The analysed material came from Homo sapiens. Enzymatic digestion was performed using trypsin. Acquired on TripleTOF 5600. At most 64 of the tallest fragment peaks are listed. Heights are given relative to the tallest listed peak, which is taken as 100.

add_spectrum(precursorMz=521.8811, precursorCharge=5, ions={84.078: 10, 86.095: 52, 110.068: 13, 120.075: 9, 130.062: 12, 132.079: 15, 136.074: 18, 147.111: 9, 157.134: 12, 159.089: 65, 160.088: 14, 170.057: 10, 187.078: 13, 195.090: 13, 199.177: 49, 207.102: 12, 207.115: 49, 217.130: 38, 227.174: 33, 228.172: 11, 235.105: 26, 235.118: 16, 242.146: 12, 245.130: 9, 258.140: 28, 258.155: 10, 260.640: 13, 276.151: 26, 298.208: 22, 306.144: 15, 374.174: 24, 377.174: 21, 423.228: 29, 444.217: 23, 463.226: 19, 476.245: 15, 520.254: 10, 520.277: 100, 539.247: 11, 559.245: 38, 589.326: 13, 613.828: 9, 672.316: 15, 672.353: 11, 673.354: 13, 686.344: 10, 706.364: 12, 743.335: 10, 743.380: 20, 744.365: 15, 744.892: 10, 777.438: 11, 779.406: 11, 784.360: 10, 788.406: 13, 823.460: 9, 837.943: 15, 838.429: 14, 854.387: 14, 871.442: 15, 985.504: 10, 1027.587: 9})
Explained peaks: 147.111 -> y1 +K | 276.151 -> y2 +E | 423.228 -> y3 +F | 520.277 -> y4 +P | 260.640 -> y4(2+) | 706.364 -> y5 +W | 227.174 -> b2 +LL | 298.208 -> b3 +A | 258.140 -> y2-H2O | 788.406 -> y6-NH3 | 199.177 -> a2 | 463.226 -> PHID internal | 86.095 -> immonium L/I | 110.068 -> immonium H | 136.074 -> immonium Y | 159.089 -> immonium W
Possible identities: {"LLALYNQGHIKPHIDSVWPFEK": "90%"}
Mods: none; Molecular formula: C124H185N31O31; Monoisotopic mass: 2604.3853 Da; Error: -6.2 ppm; Share of listed intensity explained: 42%; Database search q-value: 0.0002; Order taken from the database: L4-V17